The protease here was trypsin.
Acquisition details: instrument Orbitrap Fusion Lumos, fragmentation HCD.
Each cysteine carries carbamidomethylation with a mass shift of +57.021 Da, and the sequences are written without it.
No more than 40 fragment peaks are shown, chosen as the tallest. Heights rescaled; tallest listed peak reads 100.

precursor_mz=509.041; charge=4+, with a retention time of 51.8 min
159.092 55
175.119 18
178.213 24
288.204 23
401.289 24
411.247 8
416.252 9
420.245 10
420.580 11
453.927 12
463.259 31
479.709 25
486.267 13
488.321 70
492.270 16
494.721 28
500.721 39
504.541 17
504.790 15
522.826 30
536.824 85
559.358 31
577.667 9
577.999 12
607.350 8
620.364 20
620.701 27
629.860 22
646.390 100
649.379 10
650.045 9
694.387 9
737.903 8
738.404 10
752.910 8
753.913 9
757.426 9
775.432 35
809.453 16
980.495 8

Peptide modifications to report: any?
No, none to report.

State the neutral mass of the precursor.
(m/z − 1.00728) × 4 = 2032.135 Da.

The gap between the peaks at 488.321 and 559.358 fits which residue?
gap=71.037; residue=alanine (A); residue mass=71.037

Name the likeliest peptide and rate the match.
SSKIIHRIHWESASLLR, 99%

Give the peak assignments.
- imm. W, 159.09
- y1, 175.12
- y2, 288.20
- y3, 401.29
- b4, 416.25
- b10(3+), 420.25
- b10(3+)+i, 420.58
- b11(3+), 463.26
- y4, 488.32
- b12(3+), 492.27
- prec-18(4+), 504.54
- prec-17(4+), 504.79
- b9(2+), 536.82
- y5, 559.36
- y14(3+), 577.67
- y14(3+)+i, 578.00
- y15(3+), 620.36
- y15(3+)+i, 620.70
- b10(2+), 629.86
- y6, 646.39
- y16(3+), 649.38
- b11(2+), 694.39
- b12(2+), 737.90
- b12(2+)+i, 738.40
- y12(2+), 752.91
- y7-18, 757.43
- y7, 775.43
- y13(2+), 809.45

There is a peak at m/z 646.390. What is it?
m/z 646.390 is identified as y6, representing the last 6 residues (SASLLR), charge 1+.

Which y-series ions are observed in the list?
y1, y2, y3, y4, y5, y6, y7, y12, y13, y14, y15 and y16.